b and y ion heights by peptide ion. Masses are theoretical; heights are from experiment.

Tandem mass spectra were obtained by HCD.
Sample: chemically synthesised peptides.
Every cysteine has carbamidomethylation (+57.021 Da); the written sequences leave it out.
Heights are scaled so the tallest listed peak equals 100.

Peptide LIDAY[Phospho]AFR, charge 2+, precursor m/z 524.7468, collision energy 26
175.119 1 y1
227.175 16 b2
322.187 1 y2
342.202 5 b3
393.224 2 y3
411.663 3 y6++
468.205 5 y7++
636.254 7 y4
707.291 13 y5
822.318 100 y6
935.402 7 y7

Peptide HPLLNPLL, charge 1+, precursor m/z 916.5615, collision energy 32
235.119 100 b2
245.186 5 y2
342.239 39 y3
348.203 34 b3
456.282 12 y4
461.287 36 b4
575.330 53 b5
672.383 5 b6
682.450 2 y6
779.503 17 y7
785.467 14 b7

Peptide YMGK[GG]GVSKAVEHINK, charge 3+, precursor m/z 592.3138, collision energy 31
147.113 6 y1
261.156 14 y2
295.111 9 b2
374.240 5 y3
469.775 3 y8++
511.299 5 y4
513.291 5 y9++
568.300 2 b10++
591.336 12 y11++
594.270 3 b4
640.341 7 y5
701.351 4 b12++
712.404 12 y12++
739.410 7 y6
740.915 100 y13++
750.360 3 b6
757.893 2 b13++
806.435 36 y14++
810.447 10 y7
814.914 2 b14++
938.542 2 y8
1025.574 4 y9
1181.664 3 y11

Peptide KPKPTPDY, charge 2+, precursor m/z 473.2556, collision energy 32
182.081 49 y1
226.155 40 b2
297.108 13 y2
325.205 7 b6++
354.250 17 b3
382.719 31 b7++
394.161 100 y3
409.208 7 y7++
451.303 4 b4
495.209 7 y4
552.350 37 b5
592.261 40 y5
720.356 21 y6
764.430 38 b7
817.409 82 y7

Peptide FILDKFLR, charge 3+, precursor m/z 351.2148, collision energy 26
175.119 6 y1
218.139 2 y3++
261.160 7 b2
282.187 16 y4++
288.203 12 y2
339.700 22 y5++
396.242 100 y6++
435.271 33 y3
452.784 45 y7++
563.366 26 y4
617.366 2 b5
678.393 51 y5
791.477 9 y6

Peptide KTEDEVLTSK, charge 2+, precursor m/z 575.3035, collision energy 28
147.113 14 y1
230.150 7 b2
234.145 25 y2
335.193 24 y3
359.193 3 b3
448.277 15 y4
474.219 11 b4
547.345 7 y5
603.262 4 b5
676.388 14 y6
702.330 10 b6
791.415 16 y7
815.415 13 b7
916.462 13 b8
920.457 48 y8
1003.494 20 b9
1021.505 100 y9

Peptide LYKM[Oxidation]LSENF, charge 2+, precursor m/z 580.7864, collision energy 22
166.086 32 y1
277.155 41 b2
280.129 55 y2
405.250 7 b3
409.172 11 y3
441.225 6 b7++
496.204 32 y4
498.247 79 b8++
524.244 9 y8++
552.285 8 b4
609.288 6 y5
665.369 55 b5
752.401 20 b6
756.323 8 y6
881.444 47 b7
884.418 100 y7
995.487 27 b8
1047.482 23 y8

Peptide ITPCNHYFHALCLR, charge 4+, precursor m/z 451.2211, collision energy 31
175.119 22 y1
215.139 29 b2
257.143 4 y6+++
281.163 1 y4++
288.203 10 y2
385.211 37 y6++
406.206 2 y9+++
448.234 27 y3
458.745 7 y7++
497.564 11 y11+++
529.915 100 y12+++
540.276 10 y8++
561.318 47 y4
563.598 9 y13+++
608.806 15 y9++
632.355 78 y5
665.827 17 y10++
745.843 35 y11++
769.414 29 y6
794.369 4 y12++
916.482 19 y7
1079.546 11 y8

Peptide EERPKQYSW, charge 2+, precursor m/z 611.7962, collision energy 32
205.097 69 y1
259.092 6 b2
292.129 100 y2
384.704 12 b6++
415.194 44 b3
455.193 9 y3
466.235 22 b7++
482.754 10 y7++
509.751 34 b8++
547.275 13 y8++
640.341 47 b5
768.400 57 b6
808.399 12 y6
931.463 52 b7
964.500 4 y7
1018.495 25 b8

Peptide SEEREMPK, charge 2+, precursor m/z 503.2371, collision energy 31
147.113 28 y1
217.082 9 b2
244.166 74 y2
316.138 4 b5++
330.679 3 y5++
375.206 8 y3
381.658 4 b6++
395.200 29 y6++
430.184 5 b7++
459.721 4 y7++
502.226 4 b4
631.268 28 b5
660.350 4 y5
762.309 100 b6
789.392 12 y6
859.361 2 b7
918.435 2 y7